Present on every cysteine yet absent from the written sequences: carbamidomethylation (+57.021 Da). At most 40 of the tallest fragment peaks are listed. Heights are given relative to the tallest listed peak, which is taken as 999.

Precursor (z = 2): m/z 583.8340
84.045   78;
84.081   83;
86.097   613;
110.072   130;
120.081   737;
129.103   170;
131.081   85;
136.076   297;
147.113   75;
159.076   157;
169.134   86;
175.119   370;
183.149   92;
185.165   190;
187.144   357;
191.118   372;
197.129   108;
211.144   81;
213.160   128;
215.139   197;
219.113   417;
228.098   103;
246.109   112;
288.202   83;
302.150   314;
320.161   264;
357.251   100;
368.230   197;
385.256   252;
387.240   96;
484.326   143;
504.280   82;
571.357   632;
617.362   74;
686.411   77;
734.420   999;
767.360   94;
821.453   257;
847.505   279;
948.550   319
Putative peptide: FATLYSVPLR (high, 99%)
Modified residues: none
Chemical formula: C56H87N13O14
Monoisotopic mass: 1165.6495 Da
Precursor error: +3.3 ppm
Share of listed intensity explained: 78%
Backbone bonds with an ion: 8 of 9
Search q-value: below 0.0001
Protein match: Uncharacterized protein (FRAAL6644, Q0RBB9)
Organism: Frankia alni
Residues the ladder does not order: F1-A2
Interpreted peaks: imm. L/I at 86.097; imm. F at 120.081; imm. Y at 136.076; internal VP-CO at 169.134; y1 at 175.119; internal PL-CO at 183.149; internal TL-CO at 187.144; a2 at 191.118; internal VP at 197.129; internal PL at 211.144; internal TL at 215.139; b2 at 219.113; y2 at 288.202; b3-H2O at 302.150; b3 at 320.161; y3-NH3 at 368.230; y3 at 385.256; y4 at 484.326; y5 at 571.357; y6 at 734.420; y7 at 847.505; y8 at 948.550

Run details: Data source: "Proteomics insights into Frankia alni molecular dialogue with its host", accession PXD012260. Sample organism: Frankia alni ACN14a. Sample conditions: strain: ACN14a. Cleaved with trypsin. Analysis was carried out on Q Exactive.